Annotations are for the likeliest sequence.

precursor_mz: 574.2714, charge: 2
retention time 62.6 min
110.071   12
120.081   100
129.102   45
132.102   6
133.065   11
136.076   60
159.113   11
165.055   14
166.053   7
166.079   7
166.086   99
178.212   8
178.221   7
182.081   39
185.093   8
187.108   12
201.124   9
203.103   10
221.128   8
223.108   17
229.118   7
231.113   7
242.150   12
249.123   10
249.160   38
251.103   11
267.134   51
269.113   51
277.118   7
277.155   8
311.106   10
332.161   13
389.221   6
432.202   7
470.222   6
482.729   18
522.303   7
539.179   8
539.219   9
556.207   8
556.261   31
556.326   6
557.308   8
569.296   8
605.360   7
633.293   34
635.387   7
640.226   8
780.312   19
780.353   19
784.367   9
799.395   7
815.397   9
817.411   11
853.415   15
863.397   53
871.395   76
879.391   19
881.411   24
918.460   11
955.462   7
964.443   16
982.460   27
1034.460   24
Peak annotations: {"120.081": "imm(F)", "166.086": "y1", "249.123": "y2-H2O", "267.134": "y2", "389.221": "b3", "432.202": "b7-H2O++", "482.729": "b8-H2O++", "539.179": "internal-M(+15.99)EDF", "569.296": "b5-CH4SO", "633.293": "b5", "780.353": "b6", "817.411": "b7-CH4SO", "853.415": "a7", "863.397": "b7-H2O", "881.411": "b7", "918.460": "b8-CH4SO", "964.443": "b8-H2O", "982.460": "b8"}
Peptide: KIM(+15.99)EDFTTF
Est. probability: 99%
PTMs: oxidation on M3 | Molecular formula: C52H78N10O17S | Calculated monoisotopic mass: 1146.5267 Da | Matched intensity: 42% | Bond coverage: 5 of 8 | Taxon: Homo sapiens | Precursor neutral mass: 1146.528 Da | Order taken from the database: K1-M3, E4-D5

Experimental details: Origin (species): Homo sapiens. Sample details: extract: HLA-I bound peptides (immunoprecipitation). The peptides were measured without protease digestion. Instrument: Orbitrap Fusion Lumos (fragmentation by HCD).